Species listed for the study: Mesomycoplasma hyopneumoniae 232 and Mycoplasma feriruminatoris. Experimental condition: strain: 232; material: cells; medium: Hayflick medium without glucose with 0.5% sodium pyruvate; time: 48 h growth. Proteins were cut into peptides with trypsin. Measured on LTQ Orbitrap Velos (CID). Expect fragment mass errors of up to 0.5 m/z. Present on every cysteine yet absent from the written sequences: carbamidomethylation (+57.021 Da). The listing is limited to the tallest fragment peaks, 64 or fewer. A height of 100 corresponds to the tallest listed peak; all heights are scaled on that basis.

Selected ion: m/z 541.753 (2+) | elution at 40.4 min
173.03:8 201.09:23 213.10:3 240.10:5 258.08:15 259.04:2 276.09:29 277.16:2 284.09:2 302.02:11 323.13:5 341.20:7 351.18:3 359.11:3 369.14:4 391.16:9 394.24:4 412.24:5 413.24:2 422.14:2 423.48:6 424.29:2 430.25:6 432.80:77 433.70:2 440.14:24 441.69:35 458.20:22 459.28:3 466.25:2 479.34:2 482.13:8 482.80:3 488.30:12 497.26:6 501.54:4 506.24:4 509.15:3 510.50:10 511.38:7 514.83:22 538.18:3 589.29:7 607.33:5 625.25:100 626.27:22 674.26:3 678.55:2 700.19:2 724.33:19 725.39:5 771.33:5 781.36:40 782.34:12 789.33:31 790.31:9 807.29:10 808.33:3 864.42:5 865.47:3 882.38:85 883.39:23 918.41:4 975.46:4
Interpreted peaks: 173.03 a2 | 201.09 b2 | 258.08 y2-H2O | 276.09 y2 | 284.09 b3-H2O | 302.02 b3 | 341.20 b4-H2O | 359.11 b4 | 391.16 y3 | 430.25 a5 | 432.80 y8-H2O++ | 440.14 b5-H2O | 441.69 y8++ | 458.20 b5 | 459.28 b5 M+1 | 506.24 y9++ | 538.18 y4 | 607.33 y5-H2O | 625.25 y5 | 626.27 y5 M+1 | 674.26 b7-H2O | 724.33 y6 | 725.39 y6 M+1 | 781.36 y7 | 782.34 y7 M+1 | 789.33 b8-H2O | 790.31 b8-H2O M+1 | 807.29 b8 | 808.33 b8 M+1 | 864.42 y8-H2O | 882.38 y8 | 883.39 y8 M+1 | 918.41 b9-H2O
Peptide: AETGVSFDEK 0.99
Matched intensity: 81%
Protein: Lipoprotein (mhp502, Q600F3)
Location: 483-492
Order not shown by the fragments: E9-K10